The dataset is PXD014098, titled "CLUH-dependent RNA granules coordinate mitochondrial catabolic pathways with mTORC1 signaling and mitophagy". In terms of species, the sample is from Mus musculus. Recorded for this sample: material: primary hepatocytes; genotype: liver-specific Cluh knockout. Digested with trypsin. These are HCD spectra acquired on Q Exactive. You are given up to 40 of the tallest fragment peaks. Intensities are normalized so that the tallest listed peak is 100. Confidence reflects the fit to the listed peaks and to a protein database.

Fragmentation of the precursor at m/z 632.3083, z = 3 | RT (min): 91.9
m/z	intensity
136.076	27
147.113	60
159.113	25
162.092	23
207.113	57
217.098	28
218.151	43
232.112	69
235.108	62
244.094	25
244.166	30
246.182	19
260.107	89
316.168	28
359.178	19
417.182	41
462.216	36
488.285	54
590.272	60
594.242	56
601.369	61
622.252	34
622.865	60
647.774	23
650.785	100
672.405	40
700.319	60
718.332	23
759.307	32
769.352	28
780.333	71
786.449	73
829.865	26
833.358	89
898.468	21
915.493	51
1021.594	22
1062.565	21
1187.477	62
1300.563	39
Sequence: M[+15.9949]RASQQDFENALNQVK [very high, 99%]
PTMs: oxidation on M1
Molecular formula: C78H127N25O28S
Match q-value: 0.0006
Protein's organism: Mus musculus
Observed mass: 1893.903 Da
Termini: one end was not made by the enzyme
Order taken from the database: M1-S4, N13-Q14
Interpreted peaks:
b7: 833.358
y7: 786.449
y5: 601.369
y1: 147.113
b5: 590.272
b6-18: 700.319
y4: 488.285
y8: 915.493
b7^2: 417.182
y6: 672.405
b4: 462.216
int. QD: 244.094
b6: 718.332
b11^2: 647.774
y8-17: 898.468
y9: 1062.565
y2: 246.182